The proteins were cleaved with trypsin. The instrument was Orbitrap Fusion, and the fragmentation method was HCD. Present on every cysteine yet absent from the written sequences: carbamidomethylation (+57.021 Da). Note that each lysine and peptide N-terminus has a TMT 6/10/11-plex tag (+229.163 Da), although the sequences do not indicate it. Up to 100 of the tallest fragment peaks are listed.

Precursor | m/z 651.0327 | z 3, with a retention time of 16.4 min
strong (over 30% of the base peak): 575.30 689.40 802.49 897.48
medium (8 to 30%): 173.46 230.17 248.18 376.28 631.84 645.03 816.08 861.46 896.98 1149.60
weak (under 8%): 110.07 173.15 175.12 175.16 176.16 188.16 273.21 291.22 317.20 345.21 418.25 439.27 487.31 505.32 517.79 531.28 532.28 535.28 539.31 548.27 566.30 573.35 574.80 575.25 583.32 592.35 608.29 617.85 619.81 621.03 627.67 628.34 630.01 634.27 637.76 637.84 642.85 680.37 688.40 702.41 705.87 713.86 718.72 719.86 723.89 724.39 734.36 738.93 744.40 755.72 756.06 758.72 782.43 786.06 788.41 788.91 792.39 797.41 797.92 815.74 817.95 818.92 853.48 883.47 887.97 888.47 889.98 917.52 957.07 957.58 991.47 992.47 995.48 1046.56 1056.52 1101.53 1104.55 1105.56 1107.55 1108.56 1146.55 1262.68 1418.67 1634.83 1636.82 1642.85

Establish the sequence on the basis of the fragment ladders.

Charge 3+ and m/z 651.0327 put the neutral mass of the precursor at 1950.076 Da.

Series: y; read from: C-terminus; start: water plus a proton (19.018):
y1 376.28: +357.26 = K(+229.16)
y2 505.32: +129.04 = E
y3 592.35: +87.03 = S
y4 689.40: +97.05 = P
y5 802.49: +113.09 = L/I
y6 917.52: +115.03 = D
y7 1046.56: +129.04 = E
Remainder from the last y ion to MH+: 904.52 = an unassigned stretch

Beginning at a proton (1.007), read the b ions from the N-terminus:
b1 317.20: +316.19 = S with the terminal +229.16
b3 548.27: +231.07 = a gap consistent with A + C(+57.02)
b? 1149.60: +601.33 = an unassigned stretch
b? 1262.68: +113.08 = L/I

Between the cleavages of b 548.27 and y 1046.56, by the precursor mass: 357.26 = K(+229.16)

Together the steps give S[gap 231.07]KEDLPSEK, with each open stretch written as its mass. Leu and Ile weigh the same, so both are written L.

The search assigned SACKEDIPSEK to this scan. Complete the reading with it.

The gap of 231.07 is AC[Carbamidomethyl], calculated 231.068.
Whole peptide: calculated 1950.070 Da, measured 1950.076.

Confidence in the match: high, 99%
Fragment annotation: 376.28 -> y1; 505.32 -> y2; 592.35 -> y3; 689.40 -> y4; 345.21 -> y4²⁺; 802.49 -> y5; 917.52 -> y6; 1046.56 -> y7; 702.41 -> y8²⁺; 782.43 -> y9²⁺; 817.95 -> y10²⁺; 317.20 -> b1; 548.27 -> b3; 517.79 -> b5²⁺; 1149.60 -> b6; 575.30 -> b6²⁺; 1262.68 -> b7; 631.84 -> b7²⁺; 680.37 -> b8²⁺; 723.89 -> b9²⁺; 788.41 -> b10²⁺; 487.31 -> y2-H2O; 566.30 -> b6-H2O²⁺; 645.03 -> parent-H2O³⁺; 230.17 -> intact tag; 724.39 -> b9²⁺ M+1; 788.91 -> b10²⁺ M+1